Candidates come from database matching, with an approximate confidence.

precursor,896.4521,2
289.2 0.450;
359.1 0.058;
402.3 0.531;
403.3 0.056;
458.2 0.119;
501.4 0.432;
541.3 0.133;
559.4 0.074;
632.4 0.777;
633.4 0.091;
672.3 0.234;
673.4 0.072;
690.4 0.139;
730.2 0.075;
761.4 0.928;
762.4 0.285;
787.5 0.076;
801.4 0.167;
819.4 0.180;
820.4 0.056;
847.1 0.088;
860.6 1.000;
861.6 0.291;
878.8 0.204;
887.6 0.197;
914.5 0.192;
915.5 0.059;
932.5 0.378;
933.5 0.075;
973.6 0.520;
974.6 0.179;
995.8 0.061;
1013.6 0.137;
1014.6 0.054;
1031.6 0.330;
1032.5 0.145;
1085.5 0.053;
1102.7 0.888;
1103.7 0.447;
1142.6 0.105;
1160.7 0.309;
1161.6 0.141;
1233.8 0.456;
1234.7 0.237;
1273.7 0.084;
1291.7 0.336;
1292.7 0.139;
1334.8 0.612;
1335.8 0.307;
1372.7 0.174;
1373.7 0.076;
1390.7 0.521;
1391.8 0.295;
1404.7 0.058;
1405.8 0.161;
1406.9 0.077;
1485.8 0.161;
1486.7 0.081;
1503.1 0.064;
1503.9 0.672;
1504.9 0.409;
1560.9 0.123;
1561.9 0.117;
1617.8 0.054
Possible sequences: {"VTDAATMEIVEMVLGGR": "99%"}
Mods: none | Molecular formula: C75H130N20O26S2 | Monoisotopic mass: 1790.8907 Da | Mass error: -0.6 ppm | Matched intensity: 96% | Bonds covered: 14 of 16 | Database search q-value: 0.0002 | Protein's organism: Chlamydomonas reinhardtii | Measured neutral mass: 1790.890 Da | Order not shown by the fragments: T2-A4
Assignments: 289.2: y3; 402.3: y4; 501.4: y5; 632.4: y6; 761.4: y7; 860.6: y8; 973.6: y9; 1102.7: y10; 1233.8: y11; 1334.8: y12; 1405.8: y13; 847.1: y16^2+; 458.2: b5; 559.4: b6; 690.4: b7; 819.4: b8; 932.5: b9; 1031.6: b10; 1160.7: b11; 1291.7: b12; 1390.7: b13; 1503.9: b14; 1560.9: b15; 1617.8: b16; 730.2: y14-H2O^2+; 787.5: y15-H2O^2+; 541.3: b6-H2O; 672.3: b7-H2O; 801.4: b8-H2O; 914.5: b9-H2O; 1013.6: b10-H2O; 1142.6: b11-H2O; 1273.7: b12-H2O; 1372.7: b13-H2O; 1485.8: b14-H2O; 359.1: a4; 887.6: parent-H2O^2+; 403.3: y4 13C; 633.4: y6 13C; 673.4: b7-H2O 13C; 762.4: y7 13C; 820.4: b8 13C; 861.6: y8 13C; 915.5: b9-H2O 13C; 933.5: b9 13C; 974.6: y9 13C; 1032.5: b10 13C; 1103.7: y10 13C; 1161.6: b11 13C; 1234.7: y11 13C; 1292.7: b12 13C; 1335.8: y12 13C; 1391.8: b13 13C; 1406.9: y13 13C; 1486.7: b14-H2O 13C; 1504.9: b14 13C; 1561.9: b15 13C

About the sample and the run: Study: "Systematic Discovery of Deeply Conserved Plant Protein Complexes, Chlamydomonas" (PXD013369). The sample material stems from Chlamydomonas reinhardtii. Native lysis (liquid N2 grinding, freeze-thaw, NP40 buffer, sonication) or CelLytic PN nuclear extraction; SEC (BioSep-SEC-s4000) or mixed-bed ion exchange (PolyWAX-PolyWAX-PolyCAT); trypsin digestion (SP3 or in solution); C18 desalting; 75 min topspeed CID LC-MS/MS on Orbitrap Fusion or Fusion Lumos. Recorded for this sample: run type: fraction series; strain: UTEX 2337 (cell wall-less); material: whole cells; extract: nuclear extract (CelLytic PN kit); method: size exclusion fractionation (BioSep-SEC-s4000), Orbitrap Fusion; fraction: 27. The proteins had been digested by trypsin. Fragment masses are of low resolution, good to about 0.5 m/z.